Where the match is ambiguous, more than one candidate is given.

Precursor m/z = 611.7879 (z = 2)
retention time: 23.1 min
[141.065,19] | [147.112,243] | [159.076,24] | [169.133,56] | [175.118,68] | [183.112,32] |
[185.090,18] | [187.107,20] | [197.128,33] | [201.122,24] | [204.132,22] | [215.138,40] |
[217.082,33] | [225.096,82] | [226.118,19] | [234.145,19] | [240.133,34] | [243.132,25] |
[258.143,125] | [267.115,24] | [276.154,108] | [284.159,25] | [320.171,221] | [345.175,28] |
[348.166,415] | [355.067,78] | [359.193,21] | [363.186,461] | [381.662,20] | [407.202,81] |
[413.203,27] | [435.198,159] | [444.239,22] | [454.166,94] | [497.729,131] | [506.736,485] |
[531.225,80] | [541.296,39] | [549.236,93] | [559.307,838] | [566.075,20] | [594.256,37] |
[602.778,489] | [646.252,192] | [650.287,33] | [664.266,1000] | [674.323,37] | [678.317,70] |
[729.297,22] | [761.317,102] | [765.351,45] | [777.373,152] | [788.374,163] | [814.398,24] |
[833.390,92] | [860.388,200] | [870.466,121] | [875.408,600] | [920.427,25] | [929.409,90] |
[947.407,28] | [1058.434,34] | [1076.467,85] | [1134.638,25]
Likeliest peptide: [Gln->pyro-Glu]-QVHSNDPVSEK 99%
Precursor mass error: -1.1 ppm
Matched intensity: 85%
Backbone bonds with an ion: 9 of 10
Precursor neutral mass: 1221.561 Da
Order taken from the database: Q1-V2
Annotated peaks: {"y1": 147.112, "y2": 276.154, "y3": 363.186, "y5": 559.307, "y7": 788.374, "y8": 875.408, "y9 2+": 506.736, "b3": 348.166, "b4": 435.198, "b5": 549.236, "b6": 664.266, "b7": 761.317, "b8": 860.388, "b10": 1076.467, "y2-H2O": 258.143, "y3-H2O": 345.175, "y4-H2O": 444.239, "y5-H2O": 541.296, "y9-H2O 2+": 497.729, "b5-H2O": 531.225, "b6-H2O": 646.252, "b9-H2O": 929.409, "a2": 183.112, "a3": 320.171, "a4": 407.202, "parent-H2O 2+": 602.778, "internal-PV-CO": 169.133, "internal-VS": 187.107, "internal-PV": 197.128, "internal-SE": 217.082, "internal-HS": 225.096, "internal-PVS": 284.159, "internal-PVSE": 413.203, "internal-HSND": 454.166}

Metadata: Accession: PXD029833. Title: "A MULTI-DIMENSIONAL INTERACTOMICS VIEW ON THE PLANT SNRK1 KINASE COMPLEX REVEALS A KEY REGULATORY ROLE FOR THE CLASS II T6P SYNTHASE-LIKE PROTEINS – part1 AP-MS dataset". Origin (species): Arabidopsis thaliana. GSrhino tag affinity purification on IgG magnetic beads from total protein extracts (some with DSP cross-linking or digitonin, or TAP), on-bead or in-solution Trypsin/Lys-C digestion, label-free LC-MS/MS on LTQ Orbitrap Velos or Q Exactive. Protein cleavage by trypsin.